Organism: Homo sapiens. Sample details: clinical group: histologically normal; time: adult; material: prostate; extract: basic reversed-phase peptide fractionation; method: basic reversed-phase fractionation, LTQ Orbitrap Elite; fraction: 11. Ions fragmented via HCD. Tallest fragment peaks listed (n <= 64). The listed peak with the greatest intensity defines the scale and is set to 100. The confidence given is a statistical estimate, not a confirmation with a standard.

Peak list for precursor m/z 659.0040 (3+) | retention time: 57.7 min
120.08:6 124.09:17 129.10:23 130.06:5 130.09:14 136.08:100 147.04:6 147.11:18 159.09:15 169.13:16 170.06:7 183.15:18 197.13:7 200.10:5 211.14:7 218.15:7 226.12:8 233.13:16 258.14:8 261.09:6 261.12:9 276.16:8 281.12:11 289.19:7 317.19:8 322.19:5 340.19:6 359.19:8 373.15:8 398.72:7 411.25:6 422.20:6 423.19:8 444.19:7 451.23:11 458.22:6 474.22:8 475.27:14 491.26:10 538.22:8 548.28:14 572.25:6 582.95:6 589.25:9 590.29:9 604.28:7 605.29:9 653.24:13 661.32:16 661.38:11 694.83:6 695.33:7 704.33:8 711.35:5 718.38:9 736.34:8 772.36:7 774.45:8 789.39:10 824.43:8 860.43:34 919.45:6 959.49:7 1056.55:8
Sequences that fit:
1. VDKN[Deamidated]FINSPVAQADWAAK (almost certain, 99%)
Mods: deamidation on N4 | Calculated mass: 1973.9847 Da | Explained intensity: 36% | Backbone bonds with an ion: 13 of 17 | Source protein: Myosin-11 (MYH11, P35749) | Protein's organism: Homo sapiens
Fragment matches: immonium F (120.08), y1-H2O (129.10), y1-NH3 (130.09), y1 (147.11), immonium W (159.09), y2 (218.15), y3 (289.19), internal ADW (373.15), y8-NH3^2 (422.20), internal ADWA (444.19), b8-H2O^2 (451.23), b4 (458.22), y4 (475.27), y5 (590.29), b5 (605.29), y6 (661.32), b6 (718.38), y7-NH3 (772.36), y7 (789.39), y8 (860.43), b8 (919.45), y9 (959.49), y10 (1056.55)